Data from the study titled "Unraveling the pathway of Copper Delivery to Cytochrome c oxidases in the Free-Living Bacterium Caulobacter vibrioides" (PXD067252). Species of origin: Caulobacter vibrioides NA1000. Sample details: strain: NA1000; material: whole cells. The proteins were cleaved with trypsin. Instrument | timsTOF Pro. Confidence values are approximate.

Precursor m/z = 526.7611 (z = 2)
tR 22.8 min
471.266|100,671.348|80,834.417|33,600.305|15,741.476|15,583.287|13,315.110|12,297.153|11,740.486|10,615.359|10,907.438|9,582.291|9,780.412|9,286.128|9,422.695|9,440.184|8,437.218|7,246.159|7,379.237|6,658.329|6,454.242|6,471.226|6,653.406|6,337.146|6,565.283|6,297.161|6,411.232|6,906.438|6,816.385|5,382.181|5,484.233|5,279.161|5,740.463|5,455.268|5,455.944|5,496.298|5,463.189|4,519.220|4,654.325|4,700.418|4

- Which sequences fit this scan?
  FAYAEPQAR 99%

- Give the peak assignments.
  y2 246.159, b3 382.181, y4-17 454.242, y4 471.266, y5-18 582.291, y5-17 583.287, y5 600.305, y6-17 654.325, y6 671.348, y7-18 816.385, y7 834.417

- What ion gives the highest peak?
  Ion: y4. m/z: 471.266. Corresponds to the last 4 residues (PQAR), charge 1+.

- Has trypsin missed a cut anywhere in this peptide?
  No missed cleavages.

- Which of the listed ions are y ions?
  y2, y4, y5, y6 and y7.